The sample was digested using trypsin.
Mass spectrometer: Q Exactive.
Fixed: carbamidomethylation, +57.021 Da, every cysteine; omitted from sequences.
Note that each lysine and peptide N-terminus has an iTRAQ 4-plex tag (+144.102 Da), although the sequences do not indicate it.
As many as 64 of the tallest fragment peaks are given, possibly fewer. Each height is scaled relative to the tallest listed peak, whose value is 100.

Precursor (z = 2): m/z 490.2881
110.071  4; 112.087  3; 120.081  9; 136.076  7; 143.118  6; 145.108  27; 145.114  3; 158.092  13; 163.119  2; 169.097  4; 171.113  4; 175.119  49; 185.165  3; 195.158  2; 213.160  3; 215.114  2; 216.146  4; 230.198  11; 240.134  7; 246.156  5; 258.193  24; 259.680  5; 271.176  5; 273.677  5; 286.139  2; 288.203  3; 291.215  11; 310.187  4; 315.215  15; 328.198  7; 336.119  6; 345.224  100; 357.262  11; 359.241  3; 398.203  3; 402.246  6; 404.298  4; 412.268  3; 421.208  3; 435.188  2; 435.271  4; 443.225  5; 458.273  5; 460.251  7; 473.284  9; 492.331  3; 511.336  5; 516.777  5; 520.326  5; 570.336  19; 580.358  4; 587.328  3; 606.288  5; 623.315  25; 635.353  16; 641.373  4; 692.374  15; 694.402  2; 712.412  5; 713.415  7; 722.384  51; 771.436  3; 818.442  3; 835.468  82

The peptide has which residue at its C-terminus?
R, arginine.

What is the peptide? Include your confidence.
LVYDGIR
Probability correct: 0.99

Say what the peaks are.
[(112.087, "Imm-R-NH3"), (136.076, "Imm-Y"), (143.118, "internal GI-CO"), (145.108, "tag ion"), (158.092, "y1-NH3"), (171.113, "internal GI"), (175.119, "y1"), (230.198, "a1"), (258.193, "b1"), (271.176, "y2-NH3"), (286.139, "internal DGI"), (288.203, "y2"), (328.198, "y3-NH3"), (336.119, "internal YDG"), (345.224, "y3"), (357.262, "b2"), (435.188, "internal VYDG"), (443.225, "y4-NH3"), (460.251, "y4"), (492.331, "a3"), (520.326, "b3"), (606.288, "y5-NH3"), (623.315, "y5"), (635.353, "b4"), (692.374, "b5"), (722.384, "y6")]

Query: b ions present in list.
b1, b2, b3, b4 and b5.

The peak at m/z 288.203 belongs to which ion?
It is y2 at m/z 288.203: the last 2 residues (IR), charge 1+.

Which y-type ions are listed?
y1, y2, y3, y4, y5 and y6.

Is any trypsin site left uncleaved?
No missed sites.